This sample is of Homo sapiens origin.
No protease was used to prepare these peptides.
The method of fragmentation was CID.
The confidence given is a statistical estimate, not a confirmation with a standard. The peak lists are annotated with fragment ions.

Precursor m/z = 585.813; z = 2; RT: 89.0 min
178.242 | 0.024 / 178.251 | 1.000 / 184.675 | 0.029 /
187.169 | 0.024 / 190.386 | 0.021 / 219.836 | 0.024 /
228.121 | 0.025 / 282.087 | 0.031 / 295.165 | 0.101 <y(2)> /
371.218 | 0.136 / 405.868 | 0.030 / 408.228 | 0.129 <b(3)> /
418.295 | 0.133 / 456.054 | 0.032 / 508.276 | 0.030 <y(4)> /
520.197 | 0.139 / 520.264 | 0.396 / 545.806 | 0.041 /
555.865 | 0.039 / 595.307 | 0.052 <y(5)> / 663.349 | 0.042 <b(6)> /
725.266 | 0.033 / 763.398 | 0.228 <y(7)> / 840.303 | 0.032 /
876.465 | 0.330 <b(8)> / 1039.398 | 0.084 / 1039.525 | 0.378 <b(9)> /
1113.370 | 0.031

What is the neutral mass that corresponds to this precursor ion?
Result 1169.611 Da; calc: (m/z − 1.00728) × 2.

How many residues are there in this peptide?
A total of 10 residues.

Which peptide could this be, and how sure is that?
FIFPASNVYL
Posterior probability: 99%

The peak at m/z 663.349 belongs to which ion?
Peak at m/z 663.349, assigned b(6): the first 6 residues (FIFPAS), charge 1+.

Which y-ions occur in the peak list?
y2, y4, y5 and y7.

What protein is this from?
Ubiquitin carboxyl-terminal hydrolase 9X (USP9X, Q93008), residues 1466 to 1475.